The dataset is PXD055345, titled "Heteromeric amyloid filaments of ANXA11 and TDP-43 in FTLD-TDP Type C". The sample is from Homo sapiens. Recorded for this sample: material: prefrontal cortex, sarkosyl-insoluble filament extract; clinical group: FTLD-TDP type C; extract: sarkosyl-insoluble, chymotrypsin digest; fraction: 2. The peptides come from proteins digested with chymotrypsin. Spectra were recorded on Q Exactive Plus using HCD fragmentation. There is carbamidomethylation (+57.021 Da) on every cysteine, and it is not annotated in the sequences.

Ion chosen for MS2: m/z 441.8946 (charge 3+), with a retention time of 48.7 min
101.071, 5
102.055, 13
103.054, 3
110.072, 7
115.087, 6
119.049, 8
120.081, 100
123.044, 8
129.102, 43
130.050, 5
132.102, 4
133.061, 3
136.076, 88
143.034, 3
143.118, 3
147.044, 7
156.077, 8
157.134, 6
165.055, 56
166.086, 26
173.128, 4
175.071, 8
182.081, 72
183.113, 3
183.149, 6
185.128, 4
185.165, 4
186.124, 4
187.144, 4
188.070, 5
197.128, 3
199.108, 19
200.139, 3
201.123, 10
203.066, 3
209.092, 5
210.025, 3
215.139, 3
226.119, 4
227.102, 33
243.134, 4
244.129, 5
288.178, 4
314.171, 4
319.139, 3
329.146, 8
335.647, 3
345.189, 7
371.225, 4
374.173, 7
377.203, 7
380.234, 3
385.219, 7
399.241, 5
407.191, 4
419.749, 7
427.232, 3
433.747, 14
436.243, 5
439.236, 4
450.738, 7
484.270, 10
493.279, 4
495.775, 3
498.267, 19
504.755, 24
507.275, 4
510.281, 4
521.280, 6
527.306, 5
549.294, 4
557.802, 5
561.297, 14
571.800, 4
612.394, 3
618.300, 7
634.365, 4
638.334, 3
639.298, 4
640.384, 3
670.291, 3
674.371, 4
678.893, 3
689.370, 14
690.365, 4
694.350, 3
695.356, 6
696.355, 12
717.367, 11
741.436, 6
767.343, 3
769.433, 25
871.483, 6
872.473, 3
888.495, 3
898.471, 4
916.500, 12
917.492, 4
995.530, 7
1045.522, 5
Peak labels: immonium Q (101.071), immonium E (102.055), immonium F (120.081), immonium Y (136.076), y1 (182.081), y2 (329.146), internal PEF (374.173), b6²⁺ (385.219), b3 (399.241), b7²⁺ (433.747), b8²⁺ (498.267), b4-NH3 (510.281), b4 (527.306), b9²⁺ (571.800), a5 (612.394), b5 (640.384), a6 (741.436), b6 (769.433), b8 (995.530)
Plausible peptides:
  RNKQLEPEFY (99%)
PTMs: none
Mass error: +0.1 ppm
Explained intensity: 40%
Bonds covered: 7 of 9
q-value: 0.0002
Protein: Ral GTPase-activating protein subunit beta (RALGAPB, Q86X10)
Protein positions: 1471-1480
Taxon: Homo sapiens